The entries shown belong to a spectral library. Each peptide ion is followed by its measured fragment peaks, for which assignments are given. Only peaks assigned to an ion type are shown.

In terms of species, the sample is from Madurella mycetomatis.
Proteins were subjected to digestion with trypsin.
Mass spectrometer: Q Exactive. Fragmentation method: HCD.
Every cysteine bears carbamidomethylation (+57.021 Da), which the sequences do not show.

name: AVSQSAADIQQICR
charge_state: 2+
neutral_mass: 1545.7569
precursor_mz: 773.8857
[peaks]
m/z 143.118, intensità 518 [a2]
m/z 159.077, intensità 112 [SA internal]
m/z 171.113, intensità 460 [b2]
m/z 175.119, intensità 521 [y1]
m/z 187.071, intensità 89 [AD internal]
m/z 198.086, intensità 157 [SQ-18 internal]
m/z 216.098, intensità 371 [SQ internal]
m/z 230.113, intensità 126 [SAA internal]
m/z 258.144, intensità 125 [b3]
m/z 285.120, intensità 118 [SQS-18 internal]
m/z 303.130, intensità 138 [SQS internal]
m/z 318.119, intensità 156 [y2-17]
m/z 335.149, intensità 230 [y2]
m/z 448.230, intensità 188 [y3]
m/z 576.289, intensità 278 [y4]
m/z 704.352, intensità 473 [y5]
m/z 712.329, intensità 140 [b8-18]
m/z 817.434, intensità 972 [y6]
m/z 932.462, intensità 734 [y7]
m/z 1003.498, intensità 763 [y8]
m/z 1074.535, intensità 667 [y9]
m/z 1161.564, intensità 1000 [y10]
m/z 1376.655, intensità 239 [y12]
Confidence: 0.99

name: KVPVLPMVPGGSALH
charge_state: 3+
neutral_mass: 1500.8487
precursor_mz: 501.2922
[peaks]
m/z 156.077, intensità 1000 [y1]
m/z 212.103, intensità 127 [PGG internal]
m/z 254.149, intensità 203 [VPG internal]
m/z 269.161, intensità 231 [y2]
m/z 272.160, intensità 119 [SAL internal]
m/z 273.118, intensità 115 [GGSA internal]
m/z 299.136, intensità 150 [PGGS internal]
m/z 310.212, intensità 612 [PVL internal]
m/z 319.667, intensità 229 [y7^2+]
m/z 325.225, intensità 179 [b3]
m/z 328.168, intensità 231 [PMV internal]
m/z 370.172, intensità 284 [PGGSA internal]
m/z 407.265, intensità 121 [b4-17]
m/z 483.256, intensità 191 [PGGSAL internal]
m/z 509.384, intensità 166 [a5]
m/z 537.376, intensità 527 [b5]
m/z 538.304, intensità 209 [PVLPM internal]
m/z 541.272, intensità 408 [y6]
m/z 638.324, intensità 418 [y7]
m/z 737.475, intensità 104 [a7]
m/z 765.466, intensità 125 [b7]
Confidence: 0.99

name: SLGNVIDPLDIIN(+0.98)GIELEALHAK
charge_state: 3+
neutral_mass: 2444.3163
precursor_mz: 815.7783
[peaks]
m/z 172.071, intensità 448 [GN internal]
m/z 173.128, intensità 968 [a2]
m/z 183.149, intensità 337 [PL-28 internal]
m/z 185.093, intensità 159 [DP-28 internal]
m/z 201.123, intensità 621 [b2]
m/z 209.103, intensità 146 [HA internal]
m/z 211.144, intensità 128 [PL internal]
m/z 213.087, intensità 118 [DP internal]
m/z 218.150, intensità 124 [y2]
m/z 229.119, intensità 131 [ID internal]
m/z 258.145, intensità 141 [b3]
m/z 271.141, intensità 245 [GNV internal]
m/z 322.186, intensità 130 [ALH internal]
m/z 326.171, intensità 1000 [y6-17^2+]
m/z 355.164, intensità 117 [b4-17]
m/z 355.207, intensità 481 [y3]
m/z 372.188, intensità 264 [b4]
m/z 439.256, intensità 349 [IDPL internal]
m/z 441.198, intensità 618 [DPLD internal]
m/z 454.229, intensità 193 [b5-17]
m/z 468.292, intensità 160 [y4]
m/z 471.256, intensità 293 [b5]
m/z 539.326, intensità 484 [y5]
m/z 667.370, intensità 261 [PLDIIN(+0.98) internal]
m/z 699.364, intensità 176 [b7]
m/z 781.458, intensità 261 [y7]
m/z 910.506, intensità 279 [y8]
m/z 1080.598, intensità 368 [y10]
m/z 1137.611, intensità 197 [b11]
m/z 1177.613, intensità 216 [y11-18]
m/z 1195.637, intensità 777 [y11]
m/z 1308.713, intensità 489 [y12]
m/z 1536.823, intensità 184 [y14]
Confidence: 0.99

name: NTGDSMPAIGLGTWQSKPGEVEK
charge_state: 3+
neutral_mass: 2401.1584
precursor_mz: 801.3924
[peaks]
m/z 141.102, intensità 182 [PA-28 internal]
m/z 147.113, intensità 94 [y1]
m/z 155.082, intensità 79 [PG internal]
m/z 159.092, intensità 213 [W immonium]
m/z 169.097, intensità 542 [PA internal]
m/z 171.113, intensità 81 [IG internal]
m/z 188.103, intensità 306 [a2]
m/z 198.087, intensità 79 [b2-18]
m/z 203.066, intensità 61 [DS internal]
m/z 216.098, intensità 364 [b2]
m/z 229.119, intensità 101 [EV internal]
m/z 242.149, intensità 75 [AIG internal]
m/z 255.109, intensità 71 [b3-18]
m/z 258.144, intensità 107 [y2-18]
m/z 260.088, intensità 170 [GDS internal]
m/z 274.103, intensità 59 [TGD internal]
m/z 276.157, intensità 62 [y2]
m/z 282.181, intensità 154 [PAI internal]
m/z 284.124, intensità 180 [PGE internal]
m/z 284.196, intensità 56 [IGL internal]
m/z 339.202, intensità 263 [PAIG internal]
m/z 371.119, intensità 158 [b4-17]
m/z 375.223, intensità 84 [y3]
m/z 383.193, intensità 149 [PGEV internal]
m/z 475.173, intensità 70 [b5]
m/z 512.232, intensità 122 [PGEVE internal]
m/z 658.341, intensità 1000 [y6]
m/z 758.399, intensità 102 [y14^2+]
m/z 786.434, intensità 191 [y7]
m/z 873.467, intensità 316 [y8]
m/z 898.983, intensità 170 [y17^2+]
m/z 984.501, intensità 113 [y9-17]
m/z 1187.600, intensità 168 [y10]
m/z 1345.680, intensità 308 [y12]
m/z 1515.787, intensità 207 [y14]
m/z 1516.785, intensità 232 [y14 iso1]
Confidence: 0.99

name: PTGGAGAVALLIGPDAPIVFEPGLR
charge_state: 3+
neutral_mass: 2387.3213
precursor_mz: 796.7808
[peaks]
m/z 155.081, intensità 74 [GP internal]
m/z 171.112, intensità 58 [a2]
m/z 175.119, intensità 99 [y1]
m/z 183.149, intensità 252 [PI-28 internal]
m/z 199.108, intensità 72 [b2]
m/z 211.144, intensità 181 [PI internal]
m/z 213.087, intensità 231 [PD internal]
m/z 242.149, intensità 89 [AVA internal]
m/z 268.164, intensità 67 [IGP internal]
m/z 270.109, intensità 250 [GPD internal]
m/z 284.125, intensità 184 [PDA internal]
m/z 310.211, intensità 80 [PIV internal]
m/z 313.151, intensità 181 [b4]
m/z 384.187, intensità 137 [b5]
m/z 425.253, intensità 188 [y4-17]
m/z 442.277, intensità 757 [y4]
m/z 484.251, intensità 149 [a7]
m/z 512.245, intensità 248 [b7]
m/z 571.324, intensità 78 [y5]
m/z 611.316, intensità 262 [b8]
m/z 682.352, intensità 603 [b9]
m/z 718.387, intensità 468 [y6]
m/z 777.418, intensità 109 [b10-18]
m/z 817.451, intensità 452 [y7]
m/z 908.516, intensità 145 [b11]
m/z 930.548, intensità 142 [y8]
m/z 1027.594, intensità 1000 [y9]
m/z 1098.632, intensità 384 [y10]
m/z 1310.709, intensità 276 [y12]
Confidence: 0.99